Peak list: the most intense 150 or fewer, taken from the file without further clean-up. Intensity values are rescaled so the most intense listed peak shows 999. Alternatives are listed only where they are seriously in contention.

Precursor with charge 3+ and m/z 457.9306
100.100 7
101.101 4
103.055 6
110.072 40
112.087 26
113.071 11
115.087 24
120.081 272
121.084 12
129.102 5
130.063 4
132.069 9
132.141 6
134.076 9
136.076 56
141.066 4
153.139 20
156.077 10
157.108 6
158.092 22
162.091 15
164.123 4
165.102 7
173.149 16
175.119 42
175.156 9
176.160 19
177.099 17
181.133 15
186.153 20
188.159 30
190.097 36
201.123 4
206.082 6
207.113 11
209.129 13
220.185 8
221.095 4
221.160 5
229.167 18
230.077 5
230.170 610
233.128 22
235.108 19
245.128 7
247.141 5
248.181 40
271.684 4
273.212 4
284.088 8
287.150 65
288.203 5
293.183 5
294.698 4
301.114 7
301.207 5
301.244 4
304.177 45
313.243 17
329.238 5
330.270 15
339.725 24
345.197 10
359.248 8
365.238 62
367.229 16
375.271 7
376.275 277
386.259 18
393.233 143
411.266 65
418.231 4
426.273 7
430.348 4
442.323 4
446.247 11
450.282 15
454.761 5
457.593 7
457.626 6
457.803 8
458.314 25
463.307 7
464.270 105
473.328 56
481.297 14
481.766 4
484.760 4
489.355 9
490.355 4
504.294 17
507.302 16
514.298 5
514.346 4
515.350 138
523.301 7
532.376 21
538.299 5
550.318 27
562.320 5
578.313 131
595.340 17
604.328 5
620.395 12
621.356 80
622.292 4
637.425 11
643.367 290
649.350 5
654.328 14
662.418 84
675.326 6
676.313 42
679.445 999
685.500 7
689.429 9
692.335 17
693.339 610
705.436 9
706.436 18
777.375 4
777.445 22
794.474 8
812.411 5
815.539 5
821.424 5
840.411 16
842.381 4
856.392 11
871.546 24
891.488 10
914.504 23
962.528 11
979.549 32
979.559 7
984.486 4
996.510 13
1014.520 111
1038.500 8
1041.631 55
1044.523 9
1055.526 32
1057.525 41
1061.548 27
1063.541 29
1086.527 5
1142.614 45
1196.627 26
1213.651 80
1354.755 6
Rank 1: [+229.1629]-YANDFRK[+229.1629] (confidence 0.99)
Modifications: a TMT 6/10/11-plex tag on the N-terminus and a TMT 6/10/11-plex tag on K7
Chemical formula: C57[13C]8H100N14[15N]2O16
Theoretical neutral mass: 1370.7712 Da
Error: -0.9 ppm
Matched intensity: 64%
Bonds covered: 6 of 6
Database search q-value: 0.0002
Observed mass: 1370.770 Da
Labelled peaks: y1 = 376.275 | y2 = 532.376 | y3 = 679.445 | y4 = 794.474 | y5^2 = 454.761 | y6 = 979.549 | b1 = 393.233 | b2 = 464.270 | b3 = 578.313 | b4 = 693.339 | b5 = 840.411 | b6 = 996.510 | y1-17 = 359.248 | y2-17 = 515.350 | y3-17 = 662.418 | y4-17 = 777.445 | y5-17 = 891.488 | y5-17^2 = 446.247 | y6-17 = 962.528 | y6-17^2 = 481.766 | b4-18 = 675.326 | b4-17 = 676.313 | a1 = 365.238 | a3 = 550.318 | a5 = 812.411 | internal-ND = 230.077 | internal-AND = 301.114 | internal-FR = 304.177 | imm(R-17) = 112.087 | imm(F) = 120.081 | imm(Y) = 136.076 | cleaved tag = 230.170 | imm(F) isotope = 121.084

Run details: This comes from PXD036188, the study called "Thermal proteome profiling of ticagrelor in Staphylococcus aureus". Species sampled: Staphylococcus aureus. The sample: tmt mix: ticagrelor doses and temperatures (2D thermal proteome profiling). Proteins were proteolysed with trypsin. These spectra were measured on Q Exactive.